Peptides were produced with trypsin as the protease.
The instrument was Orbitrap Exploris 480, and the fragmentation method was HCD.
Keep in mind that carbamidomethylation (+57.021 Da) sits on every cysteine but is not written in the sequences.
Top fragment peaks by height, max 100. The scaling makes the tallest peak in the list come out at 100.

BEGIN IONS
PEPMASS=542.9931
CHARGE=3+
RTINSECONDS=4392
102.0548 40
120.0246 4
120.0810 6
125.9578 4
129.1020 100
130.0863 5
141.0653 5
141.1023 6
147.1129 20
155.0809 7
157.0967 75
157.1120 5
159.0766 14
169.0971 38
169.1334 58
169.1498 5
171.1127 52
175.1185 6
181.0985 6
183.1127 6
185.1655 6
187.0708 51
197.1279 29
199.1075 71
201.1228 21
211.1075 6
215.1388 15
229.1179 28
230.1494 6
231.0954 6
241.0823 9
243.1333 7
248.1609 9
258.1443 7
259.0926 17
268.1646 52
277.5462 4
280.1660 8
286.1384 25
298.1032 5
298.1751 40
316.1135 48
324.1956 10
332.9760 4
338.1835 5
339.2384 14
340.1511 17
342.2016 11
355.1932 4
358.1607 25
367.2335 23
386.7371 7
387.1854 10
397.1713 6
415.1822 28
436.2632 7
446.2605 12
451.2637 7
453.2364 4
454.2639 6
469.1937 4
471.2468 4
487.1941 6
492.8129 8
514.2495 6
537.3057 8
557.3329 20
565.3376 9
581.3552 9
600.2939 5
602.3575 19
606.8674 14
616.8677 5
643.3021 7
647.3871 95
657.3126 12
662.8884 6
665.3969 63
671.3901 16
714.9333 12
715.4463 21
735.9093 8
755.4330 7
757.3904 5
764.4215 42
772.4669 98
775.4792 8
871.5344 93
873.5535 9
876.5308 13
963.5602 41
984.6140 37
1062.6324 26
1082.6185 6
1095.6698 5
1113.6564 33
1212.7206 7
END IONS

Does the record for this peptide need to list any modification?
No, there is none to report.

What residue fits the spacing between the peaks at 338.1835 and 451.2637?
A gap of 113.0802 fits leucine or isoleucine (L/I), residue mass 113.0841.

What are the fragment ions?
a2 171.1127
y1 175.1185
b2-H2O 181.0985
b2 199.1075
int. VPA 268.1646
b3-H2O 280.1660
b3 298.1751
y5^2 324.1956
y2 338.1835
int. VPAV 367.2335
y3 451.2637
int. PAVVS 454.2639
prec-NH3^3 537.3057
b6 565.3376
y10^2 581.3552
y11^2 616.8677
y5 647.3871
y12^2 665.3969
y13^2 714.9333
y6 775.4792
y7 876.5308
y8 963.5602
y9 1062.6324

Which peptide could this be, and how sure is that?
TPVPAVVSTKPVIYR (very strong, 99%)
Another precursor seems to contribute: VGEEVEIVGIRPTTK (3+), giving y1 147.1129, b2 157.0967, y2 248.1609, b3 286.1384, b4 415.1822, y4 446.2605, b5 514.2495, y5 602.3575, y6 715.4463, y7 772.4669, y8 871.5344, y9 984.6140, y10 1113.6564